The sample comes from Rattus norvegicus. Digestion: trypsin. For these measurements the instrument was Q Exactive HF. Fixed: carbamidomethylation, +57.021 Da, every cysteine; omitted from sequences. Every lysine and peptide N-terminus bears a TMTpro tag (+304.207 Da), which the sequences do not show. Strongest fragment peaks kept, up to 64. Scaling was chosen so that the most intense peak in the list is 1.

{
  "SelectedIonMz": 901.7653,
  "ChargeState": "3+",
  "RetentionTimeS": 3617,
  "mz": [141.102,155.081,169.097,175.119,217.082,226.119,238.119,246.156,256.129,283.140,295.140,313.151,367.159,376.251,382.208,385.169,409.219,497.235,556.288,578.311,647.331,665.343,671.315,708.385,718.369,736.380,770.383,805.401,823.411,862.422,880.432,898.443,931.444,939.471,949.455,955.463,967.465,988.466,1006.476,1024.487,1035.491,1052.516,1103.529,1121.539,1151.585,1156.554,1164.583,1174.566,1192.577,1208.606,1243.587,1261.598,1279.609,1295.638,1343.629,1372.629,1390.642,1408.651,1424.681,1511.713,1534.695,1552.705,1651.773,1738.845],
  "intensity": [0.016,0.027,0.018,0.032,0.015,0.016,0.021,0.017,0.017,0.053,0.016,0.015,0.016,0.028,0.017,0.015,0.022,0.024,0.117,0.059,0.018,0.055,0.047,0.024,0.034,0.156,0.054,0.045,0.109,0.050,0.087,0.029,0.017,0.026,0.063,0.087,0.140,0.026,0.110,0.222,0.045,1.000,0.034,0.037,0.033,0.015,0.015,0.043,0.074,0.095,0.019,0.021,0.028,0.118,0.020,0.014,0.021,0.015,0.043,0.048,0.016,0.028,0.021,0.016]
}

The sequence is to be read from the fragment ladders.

Taking the precursor at m/z 901.7653 with its charge of 3+, we get a neutral mass of 2702.274 Da.

y ladder, starting at 19.018 for water plus a proton, read from the C-terminus:
y1 175.119: +156.101 = R
y2 246.156: +71.037 = A
y3 409.219: +163.063 = Y
y4 556.288: +147.069 = F
y5 671.315: +115.027 = D
y6 770.383: +99.068 = V
y7 898.443: +128.060 = Q
y8 955.463: +57.020 = G
y9 1052.516: +97.053 = P
y10 1151.585: +99.069 = V
y11 1208.606: +57.021 = G
y12 1295.638: +87.032 = S
y13 1424.681: +129.043 = E
y14 1511.713: +87.032 = S
From the final y ion to the full peptide (MH+): 1191.57 = residues left unassigned

From the N-terminus, the b series, with one proton (1.007) as its origin:
b1 376.251: +375.244 = A with the terminal +304.21
b3 578.311: +202.060 = tentatively A + M, or D + S, order unknown
b4 665.343: +87.032 = S
b5 736.380: +71.037 = A
b6 823.411: +87.031 = S
b7 880.432: +57.021 = G
b8 967.465: +87.033 = S
b9 1024.487: +57.022 = G
b10 1121.539: +97.052 = P
b11 1192.577: +71.038 = A
b12 1279.609: +87.032 = S
b13 1408.651: +129.042 = E
b15 1552.705: +144.054 = tentatively G + S, order unknown
b16 1651.773: +99.068 = V

Reading, N- to C-terminus: A[202.060 Da]SASGSGPASESGVPGQVDFYAR (unresolved stretches are given as masses).

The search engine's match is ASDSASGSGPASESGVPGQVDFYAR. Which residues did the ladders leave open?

Gap 202.060 -> SD (202.059)
The peptide's calculated mass is 2702.274 Da.

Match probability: 0.99
Ion assignments: y1 175.119 | y2 246.156 | y3 409.219 | y4 556.288 | y5 671.315 | y6 770.383 | y7 898.443 | y8 955.463 | y9 1052.516 | y10 1151.585 | y11 1208.606 | y12 1295.638 | y13 1424.681 | y14 1511.713 | b1 376.251 | b3 578.311 | b4 665.343 | b5 736.380 | b6 823.411 | b7 880.432 | b8 967.465 | b9 1024.487 | b10 1121.539 | b11 1192.577 | b12 1279.609 | b13 1408.651 | b15 1552.705 | b16 1651.773 | y9-NH3 1035.491 | b4-H2O 647.331 | b5-H2O 718.369 | b6-H2O 805.401 | b7-H2O 862.422 | b8-H2O 949.455 | b9-H2O 1006.476 | b10-H2O 1103.529 | b11-H2O 1174.566 | b12-H2O 1261.598 | b13-H2O 1390.642 | b15-H2O 1534.695 | a5 708.385 | a8 939.471 | a11 1164.583 | int. PA-CO 141.102 | int. GP 155.081 | int. PA 169.097 | int. SE 217.082 | int. GPA 226.119 | int. PAS-H2O 238.119 | int. PAS 256.129 | int. PGQ 283.140 | int. SGPA 313.151 | int. VPGQ 382.208 | int. PASE 385.169 | int. PGQVD 497.235